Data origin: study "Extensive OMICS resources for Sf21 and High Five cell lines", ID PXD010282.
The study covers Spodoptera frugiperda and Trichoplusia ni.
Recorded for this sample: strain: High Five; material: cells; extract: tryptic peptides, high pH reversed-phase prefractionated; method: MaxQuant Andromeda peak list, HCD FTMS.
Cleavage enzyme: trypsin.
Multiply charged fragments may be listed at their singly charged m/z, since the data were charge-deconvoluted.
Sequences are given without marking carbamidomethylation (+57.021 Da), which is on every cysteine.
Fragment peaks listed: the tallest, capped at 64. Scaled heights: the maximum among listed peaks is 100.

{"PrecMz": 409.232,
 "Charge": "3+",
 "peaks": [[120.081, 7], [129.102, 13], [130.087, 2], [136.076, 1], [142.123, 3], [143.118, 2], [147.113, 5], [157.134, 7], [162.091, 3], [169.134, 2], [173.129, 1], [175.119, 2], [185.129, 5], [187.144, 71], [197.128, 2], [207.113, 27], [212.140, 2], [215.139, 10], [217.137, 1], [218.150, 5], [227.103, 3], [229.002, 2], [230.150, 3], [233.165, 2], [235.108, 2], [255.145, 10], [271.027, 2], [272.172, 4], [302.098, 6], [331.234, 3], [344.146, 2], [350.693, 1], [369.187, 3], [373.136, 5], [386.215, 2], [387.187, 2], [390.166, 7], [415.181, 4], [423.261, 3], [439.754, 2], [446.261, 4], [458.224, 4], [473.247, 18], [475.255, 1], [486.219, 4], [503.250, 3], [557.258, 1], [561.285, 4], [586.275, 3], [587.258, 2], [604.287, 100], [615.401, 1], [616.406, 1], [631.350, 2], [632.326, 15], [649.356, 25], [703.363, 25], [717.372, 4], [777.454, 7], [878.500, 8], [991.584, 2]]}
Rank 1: SFITKPEYLK (prob. 0.99)
Elemental formula: C59H92N12O16
Matched intensity: 28%
Measured neutral mass: 1224.674 Da
Residues whose order the peaks leave open: S1-F2, P6-E7, Y8-L9
Ions assigned: 207.113 is a2+ | 649.356 is y5+ | 632.326 is y5-NH3+ | 129.102 is y1-H2O+ | 878.500 is y7+ | 777.454 is y6+ | 390.166 is internal PEY | 120.081 is immonium F | 147.113 is y1+ | 423.261 is y3+ | 503.250 is internal PEYL | 130.087 is y1-NH3+ | 235.108 is b2+ | 991.584 is y8+ | 439.754 is y7++ | 631.350 is y5-H2O+ | 136.076 is immonium Y